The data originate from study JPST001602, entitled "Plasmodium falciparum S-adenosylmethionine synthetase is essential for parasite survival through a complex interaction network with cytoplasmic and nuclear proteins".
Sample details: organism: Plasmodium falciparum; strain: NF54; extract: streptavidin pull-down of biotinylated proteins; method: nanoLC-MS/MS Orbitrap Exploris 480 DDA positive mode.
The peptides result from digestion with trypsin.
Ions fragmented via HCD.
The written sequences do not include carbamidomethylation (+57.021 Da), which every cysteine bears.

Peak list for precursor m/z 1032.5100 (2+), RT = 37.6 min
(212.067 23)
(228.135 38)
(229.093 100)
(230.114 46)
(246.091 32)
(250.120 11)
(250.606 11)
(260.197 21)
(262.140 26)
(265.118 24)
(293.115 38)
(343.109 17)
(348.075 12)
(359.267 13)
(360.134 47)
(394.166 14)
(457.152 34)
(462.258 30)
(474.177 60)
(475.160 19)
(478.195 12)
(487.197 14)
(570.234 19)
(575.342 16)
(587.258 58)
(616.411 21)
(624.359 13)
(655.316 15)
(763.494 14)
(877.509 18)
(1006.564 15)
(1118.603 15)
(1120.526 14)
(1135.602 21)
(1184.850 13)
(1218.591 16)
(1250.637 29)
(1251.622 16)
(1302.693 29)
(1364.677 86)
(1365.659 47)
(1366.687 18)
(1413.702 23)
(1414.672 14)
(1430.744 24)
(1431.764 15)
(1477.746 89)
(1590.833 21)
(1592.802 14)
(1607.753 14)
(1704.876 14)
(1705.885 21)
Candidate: NNMNILNDEENFSGLVIK
Posterior probability: 99%
Alternative assignments: none
Elemental formula: C88H142N24O31S
Theoretical neutral mass: 2062.9994 Da
Precursor mass error: +3.0 ppm
Explained intensity: 58%
Measured neutral mass: 2063.005 Da
What each peak is: 212.067 is b(2)-NH3; 228.135 is internal-NI; 229.093 is b(2); 246.091 is internal-NM; 260.197 is y(2); 343.109 is b(3)-NH3; 359.267 is y(3); 360.134 is b(3); 457.152 is b(4)-NH3; 474.177 is b(4); 478.195 is internal-ENFS; 570.234 is b(5)-NH3; 587.258 is b(5); 616.411 is y(6); 877.509 is y(8); 1006.564 is y(9); 1135.602 is y(10); 1250.637 is y(11); 1364.677 is y(12); 1477.746 is y(13); 1590.833 is y(14); 1704.876 is y(15); 1705.885 is y(15) iso1